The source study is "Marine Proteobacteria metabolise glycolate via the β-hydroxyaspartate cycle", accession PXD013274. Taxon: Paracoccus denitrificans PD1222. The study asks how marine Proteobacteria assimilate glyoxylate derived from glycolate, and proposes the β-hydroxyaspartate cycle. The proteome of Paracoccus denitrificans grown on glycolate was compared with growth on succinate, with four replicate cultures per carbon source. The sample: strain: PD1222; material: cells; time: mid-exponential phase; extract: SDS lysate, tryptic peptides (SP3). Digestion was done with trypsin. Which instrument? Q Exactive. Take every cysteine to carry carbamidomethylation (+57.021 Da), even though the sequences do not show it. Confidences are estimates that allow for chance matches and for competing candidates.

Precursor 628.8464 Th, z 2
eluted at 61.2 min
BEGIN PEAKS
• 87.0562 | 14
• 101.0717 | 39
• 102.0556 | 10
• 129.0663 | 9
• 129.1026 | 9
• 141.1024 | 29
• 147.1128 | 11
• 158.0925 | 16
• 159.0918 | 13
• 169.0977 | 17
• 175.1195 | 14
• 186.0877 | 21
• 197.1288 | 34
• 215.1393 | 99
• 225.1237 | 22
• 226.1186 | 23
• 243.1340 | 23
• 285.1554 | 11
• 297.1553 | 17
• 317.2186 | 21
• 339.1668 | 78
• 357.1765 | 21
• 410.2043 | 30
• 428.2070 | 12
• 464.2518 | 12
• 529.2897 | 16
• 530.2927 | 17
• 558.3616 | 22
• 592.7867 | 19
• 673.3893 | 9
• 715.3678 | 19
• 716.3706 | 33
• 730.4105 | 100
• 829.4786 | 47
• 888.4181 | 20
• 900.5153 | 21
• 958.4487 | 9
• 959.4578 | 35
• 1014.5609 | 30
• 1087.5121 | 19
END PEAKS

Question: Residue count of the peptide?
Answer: A total of 12 residues.

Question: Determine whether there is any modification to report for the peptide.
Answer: No reportable modification.

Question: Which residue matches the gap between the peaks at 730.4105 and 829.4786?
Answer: Gap 99.0681: valine (V), residue mass 99.0684.

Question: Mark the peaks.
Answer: 87.0562 = imm. N | 101.0717 = imm. Q | 102.0556 = a(1) | 129.1026 = y(1)-H2O | 147.1128 = y(1) | 158.0925 = internal-NA-CO | 186.0877 = internal-NA | 215.1393 = a(2) | 225.1237 = b(2)-H2O | 243.1340 = b(2) | 285.1554 = internal-NAV | 317.2186 = y(3) | 339.1668 = b(3)-H2O | 357.1765 = b(3) | 410.2043 = b(4)-H2O | 558.3616 = y(5) | 673.3893 = y(6) | 730.4105 = y(7) | 829.4786 = y(8) | 900.5153 = y(9) | 1014.5609 = y(10)

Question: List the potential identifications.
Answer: {"EINAVGDLQGLK": 0.99}
Likely interfering peptide: APQAGDWPAWR [z=2] - 169.0977 = b(2) | 175.1195 = y(1) | 297.1553 = b(3) | 529.2897 = y(4) | 715.3678 = y(5) | 958.4487 = y(8)